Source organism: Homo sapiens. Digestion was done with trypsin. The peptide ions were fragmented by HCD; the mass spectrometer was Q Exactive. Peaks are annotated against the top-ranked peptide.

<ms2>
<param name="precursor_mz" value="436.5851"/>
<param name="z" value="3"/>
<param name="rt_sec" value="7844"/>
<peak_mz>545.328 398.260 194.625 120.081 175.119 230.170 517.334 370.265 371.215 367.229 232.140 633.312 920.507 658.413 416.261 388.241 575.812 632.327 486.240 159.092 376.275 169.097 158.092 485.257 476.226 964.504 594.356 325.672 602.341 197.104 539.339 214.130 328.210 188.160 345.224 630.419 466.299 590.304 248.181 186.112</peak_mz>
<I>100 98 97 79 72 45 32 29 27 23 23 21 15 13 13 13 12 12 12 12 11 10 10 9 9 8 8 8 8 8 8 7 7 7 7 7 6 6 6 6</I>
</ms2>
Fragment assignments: 175.119: y1 +R; 388.241: y3 +GR; 194.625: y3²⁺; 325.672: y5²⁺ +FD; 398.260: b2 +(tmt)-PA; 545.328: b3 +F; 658.413: b4 +I; 920.507: b6 +FD; 158.092: y1-NH3; 371.215: y3-NH3; 186.112: y3-NH3²⁺; 485.257: y4-H2O; 486.240: y4-NH3; 632.327: y5-H2O; 633.312: y5-NH3; 964.504: y8-NH3; 370.265: a2; 517.334: a3; 630.419: a4; 214.130: int. GR; 476.226: int. FDGR; 120.081: immonium F; 230.170: intact tag
Matches:
* (tmt)-PAFIFDGRR	0.99
Mods: a TMT 6/10/11-plex tag on the N-terminus; Chemical formula: C58[13C]4H95N16[15N]O14; Theoretical neutral mass: 1306.7349 Da; Share of listed intensity explained: 81%; Cleavages seen: 5 of 8; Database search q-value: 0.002; Organism: Homo sapiens